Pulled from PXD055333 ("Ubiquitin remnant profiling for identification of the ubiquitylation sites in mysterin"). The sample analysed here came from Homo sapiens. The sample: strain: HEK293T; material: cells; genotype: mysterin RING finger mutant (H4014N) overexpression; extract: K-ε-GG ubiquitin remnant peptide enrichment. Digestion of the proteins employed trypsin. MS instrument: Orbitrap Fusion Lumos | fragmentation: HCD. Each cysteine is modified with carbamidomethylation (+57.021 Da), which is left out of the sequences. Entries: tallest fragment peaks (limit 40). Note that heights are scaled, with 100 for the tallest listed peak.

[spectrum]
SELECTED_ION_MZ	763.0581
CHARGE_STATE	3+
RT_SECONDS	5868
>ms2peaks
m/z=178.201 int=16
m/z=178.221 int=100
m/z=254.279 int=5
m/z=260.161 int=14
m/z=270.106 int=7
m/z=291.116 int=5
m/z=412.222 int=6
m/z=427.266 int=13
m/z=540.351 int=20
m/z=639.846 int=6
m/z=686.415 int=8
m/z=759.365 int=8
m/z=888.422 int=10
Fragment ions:
* 540.351 = int. IK[GG]AL
* 260.161 = y2
* 427.266 = y7-NH3(2+)
* 888.422 = b9
* 686.415 = y5
* 759.365 = b8
* 270.106 = b3
Peptide: GPDGLTAFEATDNQAIK[GG]ALLQ - probable
Chemical formula: C99H159N27O35; Monoisotopic mass: 2286.1492 Da; Explained intensity: 37%; Species: Homo sapiens; Precursor neutral mass: 2286.152 Da